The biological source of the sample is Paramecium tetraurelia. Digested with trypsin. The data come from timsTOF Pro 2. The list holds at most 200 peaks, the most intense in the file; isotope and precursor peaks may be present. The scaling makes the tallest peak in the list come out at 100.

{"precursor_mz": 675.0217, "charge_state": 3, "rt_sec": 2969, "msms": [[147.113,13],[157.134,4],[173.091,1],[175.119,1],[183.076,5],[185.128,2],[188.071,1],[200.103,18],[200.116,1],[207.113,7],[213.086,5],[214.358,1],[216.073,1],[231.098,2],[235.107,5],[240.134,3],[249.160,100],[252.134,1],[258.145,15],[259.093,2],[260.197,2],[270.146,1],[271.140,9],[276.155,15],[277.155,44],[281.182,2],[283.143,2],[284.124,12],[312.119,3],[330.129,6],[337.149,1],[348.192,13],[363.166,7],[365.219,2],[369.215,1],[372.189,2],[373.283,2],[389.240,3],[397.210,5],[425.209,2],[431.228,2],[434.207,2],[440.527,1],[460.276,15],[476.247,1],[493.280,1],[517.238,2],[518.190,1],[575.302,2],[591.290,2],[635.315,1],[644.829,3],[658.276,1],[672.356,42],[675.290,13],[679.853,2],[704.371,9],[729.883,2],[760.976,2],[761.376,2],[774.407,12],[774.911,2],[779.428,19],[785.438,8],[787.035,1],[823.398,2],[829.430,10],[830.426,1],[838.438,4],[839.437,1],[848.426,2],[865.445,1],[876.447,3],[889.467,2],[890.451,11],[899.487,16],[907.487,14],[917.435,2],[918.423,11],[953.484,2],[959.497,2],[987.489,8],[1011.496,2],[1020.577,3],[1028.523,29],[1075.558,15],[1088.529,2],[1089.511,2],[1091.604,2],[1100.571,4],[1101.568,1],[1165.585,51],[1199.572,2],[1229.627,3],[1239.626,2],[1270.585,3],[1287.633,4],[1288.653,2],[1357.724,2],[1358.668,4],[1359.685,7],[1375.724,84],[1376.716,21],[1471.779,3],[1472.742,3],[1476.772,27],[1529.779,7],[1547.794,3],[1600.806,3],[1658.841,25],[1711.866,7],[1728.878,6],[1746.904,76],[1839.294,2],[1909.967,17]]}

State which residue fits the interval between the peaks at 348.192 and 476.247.
Measured gap 128.055 versus residue mass 128.059: a match to glutamine (Q).

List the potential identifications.
IYAQATPLHENLPDAIEK
Estimated probability: 99%

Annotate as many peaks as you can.
147.113: y(1), 157.134: int AI-CO, 173.091: int AT, 185.128: int AI, 200.103: int AQ, 207.113: int YA-CO, 213.086: int PD, 235.107: int YA, 249.160: a(2), 252.134: int ATP-H2O, 258.145: y(2)-H2O, 270.146: int ATP, 271.140: int AQA, 276.155: y(2), 277.155: b(2), 284.124: int PDA, 348.192: b(3), 363.166: int YAQ, 372.189: int AQAT, 389.240: y(3), 397.210: int LPDA, 460.276: y(4), 476.247: b(4), 575.302: y(5), 591.290: int PLHEN, 672.356: y(6), 679.853: y(12)-NH3++, 704.371: int PLHENL, 729.883: y(13)-H2O++, 774.407: y(14)++, 774.911: y(14)++ isotope, 785.438: y(7), 829.430: y(15)-H2O++, 838.438: y(15)++, 865.445: b(16)-H2O++, 899.487: y(8), 1011.496: y(9)-NH3, 1028.523: y(9), 1165.585: y(10), 1357.724: y(12)-H2O, 1375.724: y(12), 1376.716: y(12) isotope, 1476.772: y(13), 1547.794: y(14), 1658.841: y(15)-NH3, 1728.878: y(16)-H2O, 1746.904: y(16), 1909.967: y(17)